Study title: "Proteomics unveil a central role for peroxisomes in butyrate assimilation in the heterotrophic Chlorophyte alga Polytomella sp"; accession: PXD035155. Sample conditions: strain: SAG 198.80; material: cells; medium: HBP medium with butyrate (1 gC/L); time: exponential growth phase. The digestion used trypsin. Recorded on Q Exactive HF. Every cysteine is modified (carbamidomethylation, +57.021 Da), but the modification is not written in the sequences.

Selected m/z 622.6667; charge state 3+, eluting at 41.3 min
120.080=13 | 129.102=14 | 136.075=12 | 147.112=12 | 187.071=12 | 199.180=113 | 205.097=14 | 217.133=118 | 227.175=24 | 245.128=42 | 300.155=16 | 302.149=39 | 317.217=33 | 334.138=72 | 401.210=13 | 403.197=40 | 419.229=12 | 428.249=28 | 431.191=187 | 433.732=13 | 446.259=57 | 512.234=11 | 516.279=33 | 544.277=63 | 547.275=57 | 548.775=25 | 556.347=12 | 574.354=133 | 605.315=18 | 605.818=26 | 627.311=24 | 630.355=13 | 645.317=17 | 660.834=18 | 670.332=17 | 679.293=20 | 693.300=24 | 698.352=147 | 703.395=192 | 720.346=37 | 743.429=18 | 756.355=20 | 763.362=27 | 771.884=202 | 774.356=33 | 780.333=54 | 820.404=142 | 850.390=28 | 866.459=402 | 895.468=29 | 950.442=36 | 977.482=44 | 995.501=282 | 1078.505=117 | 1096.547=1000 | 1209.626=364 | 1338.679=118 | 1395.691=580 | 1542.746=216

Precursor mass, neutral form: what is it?
1864.978 Da, calculated as (m/z − 1.00728) × 3.

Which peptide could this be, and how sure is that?
  IIPFGEITEYEKEGLK: firm

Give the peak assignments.
* 1096.547 = y(9)
* 1395.691 = y(12)
* 866.459 = y(7)
* 1209.626 = y(10)
* 995.501 = y(8)
* 1542.746 = y(13)
* 771.884 = y(13)++
* 703.395 = y(6)
* 431.191 = internal-PFGE
* 698.352 = y(12)++
* 820.404 = y(14)++
* 574.354 = y(5)
* 217.133 = internal-PF-CO
* 1338.679 = y(11)
* 199.180 = a(2)
* 334.138 = internal-FGE
* 544.277 = internal-PFGEI
* 547.275 = y(14)+++
* 446.259 = y(4)
* 977.482 = y(8)-H2O
* 245.128 = internal-PF
* 302.149 = internal-PFG
* 317.217 = y(3)
* 428.249 = y(4)-H2O
* 605.818 = y(10)++ isotope
* 548.775 = y(9)++
* 227.175 = b(2)
* 660.834 = y(11)-H2O++
* 605.315 = y(10)++
* 645.317 = internal-PFGEIT
* 300.155 = internal-GEI
* 129.102 = y(1)-H2O
* 205.097 = internal-FG
* 120.080 = immonium F
* 433.732 = y(7)++
* 556.347 = y(5)-H2O
* 147.112 = y(1)
* 187.071 = internal-GE
* 136.075 = immonium Y